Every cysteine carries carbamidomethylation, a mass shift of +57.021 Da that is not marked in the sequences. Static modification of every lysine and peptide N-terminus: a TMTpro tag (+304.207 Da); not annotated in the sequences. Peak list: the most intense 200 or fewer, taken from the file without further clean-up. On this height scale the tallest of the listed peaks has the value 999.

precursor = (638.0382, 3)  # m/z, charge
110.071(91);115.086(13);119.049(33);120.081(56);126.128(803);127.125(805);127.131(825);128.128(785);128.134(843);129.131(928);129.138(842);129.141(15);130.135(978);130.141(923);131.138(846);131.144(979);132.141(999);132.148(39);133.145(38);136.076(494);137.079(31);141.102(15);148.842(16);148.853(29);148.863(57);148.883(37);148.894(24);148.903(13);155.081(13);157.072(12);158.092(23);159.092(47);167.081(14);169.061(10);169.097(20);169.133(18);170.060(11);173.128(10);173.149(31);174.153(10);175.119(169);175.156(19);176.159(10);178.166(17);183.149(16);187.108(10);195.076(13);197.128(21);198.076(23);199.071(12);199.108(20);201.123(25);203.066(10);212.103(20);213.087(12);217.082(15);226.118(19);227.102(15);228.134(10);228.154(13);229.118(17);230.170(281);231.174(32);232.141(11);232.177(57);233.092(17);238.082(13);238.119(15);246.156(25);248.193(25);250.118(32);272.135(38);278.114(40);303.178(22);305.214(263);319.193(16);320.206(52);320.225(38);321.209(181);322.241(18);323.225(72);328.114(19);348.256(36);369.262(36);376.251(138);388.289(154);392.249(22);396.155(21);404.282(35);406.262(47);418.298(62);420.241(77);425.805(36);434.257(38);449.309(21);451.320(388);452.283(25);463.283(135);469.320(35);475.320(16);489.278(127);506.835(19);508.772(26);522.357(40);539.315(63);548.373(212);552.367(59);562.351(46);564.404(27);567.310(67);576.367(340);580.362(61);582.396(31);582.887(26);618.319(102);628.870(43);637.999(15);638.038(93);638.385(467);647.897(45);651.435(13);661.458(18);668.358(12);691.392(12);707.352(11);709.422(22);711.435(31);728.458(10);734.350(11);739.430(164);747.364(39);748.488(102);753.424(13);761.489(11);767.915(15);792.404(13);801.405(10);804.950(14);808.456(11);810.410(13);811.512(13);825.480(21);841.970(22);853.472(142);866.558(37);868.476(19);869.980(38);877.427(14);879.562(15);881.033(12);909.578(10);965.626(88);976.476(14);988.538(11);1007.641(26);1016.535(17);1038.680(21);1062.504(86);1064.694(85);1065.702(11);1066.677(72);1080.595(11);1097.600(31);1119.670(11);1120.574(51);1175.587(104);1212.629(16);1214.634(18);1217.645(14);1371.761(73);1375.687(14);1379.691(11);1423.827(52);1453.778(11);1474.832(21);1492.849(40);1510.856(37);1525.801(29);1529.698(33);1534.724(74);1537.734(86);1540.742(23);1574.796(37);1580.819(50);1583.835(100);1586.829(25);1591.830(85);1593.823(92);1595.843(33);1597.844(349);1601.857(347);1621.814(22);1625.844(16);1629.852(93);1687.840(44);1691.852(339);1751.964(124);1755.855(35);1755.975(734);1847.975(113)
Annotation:
* 175.119 = y1 +R
* 489.278 = y4 +SIN
* 618.319 = y5 +E
* 747.364 = y6 +E
* 1062.504 = y9 +SEV
* 1175.587 = y10 +L
* 369.262 = b1(2+) +K
* 425.805 = b2(2+) +L
* 469.320 = b3(2+) +S
* 1066.677 = b4 +E
* 647.897 = b6(2+) +VE
* 1423.827 = b7 +E
* 1510.856 = b8 +S
* 158.092 = y1-NH3
* 272.135 = y2-NH3
* 1492.849 = b8-H2O
* 1038.680 = a4
* 638.038 = parent(3+)
* 305.214 = cleaved tag
* 126.128 = reporter ion
* 127.125 = reporter ion
* 127.131 = reporter ion
* 128.128 = reporter ion
* 128.134 = reporter ion
* 129.131 = reporter ion
* 129.138 = reporter ion
* 129.141 = reporter ion
* 130.135 = reporter ion
* 130.141 = reporter ion
* 131.138 = reporter ion
* 131.144 = reporter ion
* 132.141 = reporter ion
* 132.148 = reporter ion
* 133.145 = reporter ion
Best match: KLSEVEESINR
Match probability: 90%
Modifications: only the fixed ones | Chemical formula: C70[13C]14H144N18[15N]4O27 | Calculated mass: 1911.0922 Da | Intensity explained: 56% | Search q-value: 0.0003 | Protein match: COMM domain-containing protein 1 (Commd1, Q8K4M5) | Residues: 173-183 | Species: Mus musculus | Neutral mass: 1911.093 Da

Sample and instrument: The material is from Mus musculus. Conditions of this sample: material: chondrocytes; extract: total protein (unenriched); fraction: 04. Proteolytic enzyme: trypsin. Spectrometer: Orbitrap Fusion Lumos.